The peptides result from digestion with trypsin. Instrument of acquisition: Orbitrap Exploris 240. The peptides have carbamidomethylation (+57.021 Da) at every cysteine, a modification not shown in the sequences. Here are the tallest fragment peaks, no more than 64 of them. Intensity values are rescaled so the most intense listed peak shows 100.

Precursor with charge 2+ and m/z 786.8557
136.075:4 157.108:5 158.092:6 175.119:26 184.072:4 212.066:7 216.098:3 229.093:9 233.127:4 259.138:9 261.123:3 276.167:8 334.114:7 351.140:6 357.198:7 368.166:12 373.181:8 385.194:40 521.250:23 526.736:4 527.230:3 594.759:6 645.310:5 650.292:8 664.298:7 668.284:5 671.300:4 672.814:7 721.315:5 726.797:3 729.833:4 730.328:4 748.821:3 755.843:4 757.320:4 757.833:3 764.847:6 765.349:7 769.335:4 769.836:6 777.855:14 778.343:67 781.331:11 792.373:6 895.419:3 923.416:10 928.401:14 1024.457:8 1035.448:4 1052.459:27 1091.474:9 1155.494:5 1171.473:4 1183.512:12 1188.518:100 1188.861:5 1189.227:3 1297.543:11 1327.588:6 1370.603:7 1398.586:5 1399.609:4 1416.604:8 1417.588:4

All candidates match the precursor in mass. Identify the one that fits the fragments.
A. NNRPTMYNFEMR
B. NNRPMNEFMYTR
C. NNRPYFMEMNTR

Which one? C, NNRPYFMEMNTR.

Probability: 99%
Assignments: imm. Y (136.075), y1-H2O (157.108), y1-NH3 (158.092), y1 (175.119), b2-NH3 (212.066), NT internal (216.098), b2 (229.093), PY-CO internal (233.127), y2-NH3 (259.138), PY internal (261.123), y2 (276.167), a3 (357.198), b3-NH3 (368.166), y3-NH3 (373.181), b3 (385.194), y4 (521.250), b8 2+ (526.736), y9 2+ (594.759), b5 (645.310), y5 (650.292), y10-NH3 2+ (664.298), y10 2+ (672.814), y11-NH3 2+ (721.315), y11 2+ (729.833), prec-H2O 2+ (777.855), prec-NH3 2+ (778.343), y6 (781.331), b6 (792.373), a7 (895.419), b7 (923.416), y7 (928.401), b8 (1052.459), y8 (1091.474), b9 (1183.512), y9 (1188.518), b10 (1297.543), y10-NH3 (1327.588), a11 (1370.603), b11 (1398.586)